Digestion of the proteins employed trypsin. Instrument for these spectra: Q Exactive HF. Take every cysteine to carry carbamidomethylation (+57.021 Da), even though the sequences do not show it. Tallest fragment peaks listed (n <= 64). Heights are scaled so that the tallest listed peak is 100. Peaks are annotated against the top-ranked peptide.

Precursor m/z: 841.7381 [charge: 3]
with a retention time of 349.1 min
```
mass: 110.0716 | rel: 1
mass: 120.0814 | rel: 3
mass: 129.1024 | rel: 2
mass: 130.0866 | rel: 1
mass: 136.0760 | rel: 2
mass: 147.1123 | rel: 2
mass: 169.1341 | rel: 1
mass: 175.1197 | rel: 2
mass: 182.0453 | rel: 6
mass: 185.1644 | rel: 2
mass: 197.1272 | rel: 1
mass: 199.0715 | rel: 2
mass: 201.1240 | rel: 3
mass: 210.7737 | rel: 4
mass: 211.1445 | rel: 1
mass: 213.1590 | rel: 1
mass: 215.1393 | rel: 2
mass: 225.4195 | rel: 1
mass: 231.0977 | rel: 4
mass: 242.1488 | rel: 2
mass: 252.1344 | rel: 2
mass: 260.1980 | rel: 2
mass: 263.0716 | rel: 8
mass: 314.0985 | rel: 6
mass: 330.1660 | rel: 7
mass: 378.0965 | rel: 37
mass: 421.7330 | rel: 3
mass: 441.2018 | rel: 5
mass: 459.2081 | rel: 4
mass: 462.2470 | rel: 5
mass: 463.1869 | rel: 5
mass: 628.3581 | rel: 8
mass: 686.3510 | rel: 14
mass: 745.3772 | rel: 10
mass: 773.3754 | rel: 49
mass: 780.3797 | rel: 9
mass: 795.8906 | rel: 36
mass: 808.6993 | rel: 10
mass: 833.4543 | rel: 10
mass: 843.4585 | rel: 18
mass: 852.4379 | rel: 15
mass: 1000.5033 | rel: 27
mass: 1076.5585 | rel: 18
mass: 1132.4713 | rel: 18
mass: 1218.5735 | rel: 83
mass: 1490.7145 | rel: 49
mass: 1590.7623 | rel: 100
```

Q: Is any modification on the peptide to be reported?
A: Yes. To report: oxidation on M2 and dioxidation on W13.

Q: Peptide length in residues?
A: 22 residues.

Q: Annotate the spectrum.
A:
  147.1123 y1 +K
  260.1980 y2 +I
  462.2470 y4 +DS
  686.3510 y6 +SH
  773.3754 y7 +S
  1000.5033 y9 +NL
  1218.5735 y10 +W[+31.9898]
  745.3772 y13++ +GTL
  1590.7623 y14 +T
  795.8906 y14++
  852.4379 y15++ +I
  263.0716 b2 +DM[+15.9949]
  378.0965 b3 +D
  129.1024 y1-H2O
  130.0866 y1-NH3
  199.0715 b2-CH4SO
  314.0985 b3-CH4SO
  185.1644 int VI-CO
  197.1272 int LT-H2O
  201.1240 int LS
  213.1590 int VI
  215.1393 int LT
  231.0977 int TE
  330.1660 int DLT
  459.2081 int DLTE
  110.0716 immonium H

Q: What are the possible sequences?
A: DM[+15.9949]DLTEVITGTLW[+31.9898]NLSSHDSIK
Certainty: probable

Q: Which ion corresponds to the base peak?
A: mz=1590.7623; ion=y14; description=the last 14 residues (TGTLWNLSSHDSIK), charge 1+

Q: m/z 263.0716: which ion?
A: That's b2 at m/z 263.0716, in other words the first 2 residues (DM), charge 1+.